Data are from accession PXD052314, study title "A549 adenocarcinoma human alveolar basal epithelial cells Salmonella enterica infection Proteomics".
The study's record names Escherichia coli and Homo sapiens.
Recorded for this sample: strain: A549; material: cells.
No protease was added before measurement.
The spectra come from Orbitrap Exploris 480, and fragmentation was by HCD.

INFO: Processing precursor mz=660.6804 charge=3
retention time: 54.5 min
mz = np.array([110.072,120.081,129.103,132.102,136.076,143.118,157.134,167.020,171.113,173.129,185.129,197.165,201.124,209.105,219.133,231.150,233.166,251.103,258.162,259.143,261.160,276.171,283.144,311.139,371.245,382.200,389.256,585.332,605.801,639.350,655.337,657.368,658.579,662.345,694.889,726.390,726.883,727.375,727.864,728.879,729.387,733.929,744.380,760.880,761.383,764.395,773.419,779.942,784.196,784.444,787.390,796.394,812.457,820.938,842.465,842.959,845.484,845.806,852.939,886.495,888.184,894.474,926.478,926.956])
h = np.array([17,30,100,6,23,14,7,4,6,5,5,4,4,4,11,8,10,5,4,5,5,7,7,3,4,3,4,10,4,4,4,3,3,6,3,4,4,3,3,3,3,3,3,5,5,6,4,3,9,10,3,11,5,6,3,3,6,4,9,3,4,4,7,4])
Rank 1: KFIASTGM[Oxidation]DRSLKFYSL
Certainty: 99%
Modifications: oxidation on M8 | Mass error: +0.4 ppm | Intensity explained: 38% | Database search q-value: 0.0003 | Taxon: Homo sapiens | Precursor neutral mass: 1979.019 Da | Order taken from the database: S5-S11
Labelled peaks: imm. F = 120.081 | y1 = 132.102 | imm. Y = 136.076 | y2-H2O = 201.124 | y2 = 219.133 | b2-H2O = 258.162 | b2-NH3 = 259.143 | b2 = 276.171 | b3-H2O = 371.245 | y3 = 382.200 | b3 = 389.256 | b11 2+ = 605.801 | y5-H2O = 639.350 | y5 = 657.368 | b12 2+ = 662.345 | b13 2+ = 726.390 | y13-CH4SO 2+ = 728.879 | y13-CH4SO 2+ M+1 = 729.387 | y13 2+ = 760.880 | y13 2+ M+1 = 761.383 | y14-CH4SO 2+ = 764.395 | y14-H2O 2+ = 787.390 | y14 2+ = 796.394 | y15-CH4SO 2+ = 820.938 | y15 2+ = 852.939 | y16-CH4SO 2+ = 894.474 | y16 2+ = 926.478